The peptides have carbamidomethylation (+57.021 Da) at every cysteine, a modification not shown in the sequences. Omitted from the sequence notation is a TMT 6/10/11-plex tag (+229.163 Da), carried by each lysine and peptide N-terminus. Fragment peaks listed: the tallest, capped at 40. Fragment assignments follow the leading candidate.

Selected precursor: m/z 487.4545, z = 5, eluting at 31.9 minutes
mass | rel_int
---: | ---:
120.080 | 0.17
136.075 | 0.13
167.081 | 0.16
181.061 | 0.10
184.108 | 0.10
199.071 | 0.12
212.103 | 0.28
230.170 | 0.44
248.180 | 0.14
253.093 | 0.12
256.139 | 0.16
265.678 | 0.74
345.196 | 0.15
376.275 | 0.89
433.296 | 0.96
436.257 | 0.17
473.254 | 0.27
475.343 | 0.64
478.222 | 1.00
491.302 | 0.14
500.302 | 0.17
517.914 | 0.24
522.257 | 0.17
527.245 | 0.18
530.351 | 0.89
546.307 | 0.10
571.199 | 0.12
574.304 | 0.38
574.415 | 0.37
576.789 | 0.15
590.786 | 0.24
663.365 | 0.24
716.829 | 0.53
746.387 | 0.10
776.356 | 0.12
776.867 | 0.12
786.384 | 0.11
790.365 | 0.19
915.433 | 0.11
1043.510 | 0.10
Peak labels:
| m/z | ion |
|---|---|
| 478.222 | b10+++ |
| 433.296 | y2 |
| 530.351 | y3 |
| 376.275 | y1 |
| 265.678 | y3++ |
| 716.829 | b10++ |
| 230.170 | tag ion |
| 212.103 | int PN |
| 663.365 | b4 |
| 590.786 | b8++ |
| 790.365 | b11++ |
| 527.245 | b11+++ |
| 120.080 | F immonium |
| 522.257 | b7++ |
| 500.302 | b3 |
| 136.075 | Y immonium |
| 253.093 | int HD |
| 1043.510 | b7 |
| 184.108 | int PN-CO |
Possible sequences:
1) NVGYHNEHHDFPNIPGK, 99%
Modified residues: only the fixed ones
Molecular formula: C104[13C]8H163N29[15N]2O30
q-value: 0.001
From protein: Sphingolipid delta(4)-desaturase DES1 (DEGS1, O15121)
Stretches of unproven order: N1-G3, H5-E7, H9-D10, P12-I14

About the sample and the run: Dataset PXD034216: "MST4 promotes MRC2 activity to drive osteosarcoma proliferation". Organism(s): Homo sapiens. Sample details: strain: SaOS-2; material: osteosarcoma cells; tmt mix: MST4 overexpression and empty vector control, three replicates each. enzyme=trypsin. Peptides were fragmented with HCD and the spectra were recorded on Orbitrap Fusion.